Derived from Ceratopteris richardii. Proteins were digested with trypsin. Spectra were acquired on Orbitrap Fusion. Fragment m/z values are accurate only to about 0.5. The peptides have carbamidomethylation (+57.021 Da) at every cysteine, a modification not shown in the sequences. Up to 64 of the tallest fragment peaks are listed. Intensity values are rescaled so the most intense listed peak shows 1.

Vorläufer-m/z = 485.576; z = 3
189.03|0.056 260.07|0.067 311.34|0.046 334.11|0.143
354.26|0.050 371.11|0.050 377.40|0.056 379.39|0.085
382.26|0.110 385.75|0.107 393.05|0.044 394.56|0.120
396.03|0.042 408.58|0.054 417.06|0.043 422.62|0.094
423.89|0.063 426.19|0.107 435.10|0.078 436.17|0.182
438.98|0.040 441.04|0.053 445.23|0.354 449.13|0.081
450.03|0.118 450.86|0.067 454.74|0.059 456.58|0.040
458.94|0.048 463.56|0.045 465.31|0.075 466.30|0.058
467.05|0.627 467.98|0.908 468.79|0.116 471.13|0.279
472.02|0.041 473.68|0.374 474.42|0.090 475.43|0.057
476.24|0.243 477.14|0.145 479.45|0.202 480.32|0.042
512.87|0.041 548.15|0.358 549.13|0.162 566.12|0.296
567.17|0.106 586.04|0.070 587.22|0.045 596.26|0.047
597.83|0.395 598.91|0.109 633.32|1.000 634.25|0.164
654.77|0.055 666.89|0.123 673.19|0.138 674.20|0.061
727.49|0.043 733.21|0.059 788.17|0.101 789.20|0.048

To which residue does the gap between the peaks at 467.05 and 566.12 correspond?
A gap of 99.07 fits valine (V), residue mass 99.07.

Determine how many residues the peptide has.
13 residues long.

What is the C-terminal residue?
Lysine, K.

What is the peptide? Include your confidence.
HLESVTDSDPNLK - 0.99

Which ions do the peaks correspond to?
y2 at 260.07, b6++ at 334.11, y7++ at 394.56, b8-H2O++ at 426.19, b8++ at 435.10, y8-H2O++ at 436.17, y8++ at 445.23, b4-H2O at 449.13, b4 at 467.05, y4 at 471.13, y4 isotope at 472.02, precursor-H2O+++ at 479.45, b5-H2O at 548.15, b5-H2O isotope at 549.13, b5 at 566.12, b5 isotope at 567.17, b11++ at 597.83, b12++ at 654.77, y6 at 673.19, y6 isotope at 674.20, y7 at 788.17, y7 isotope at 789.20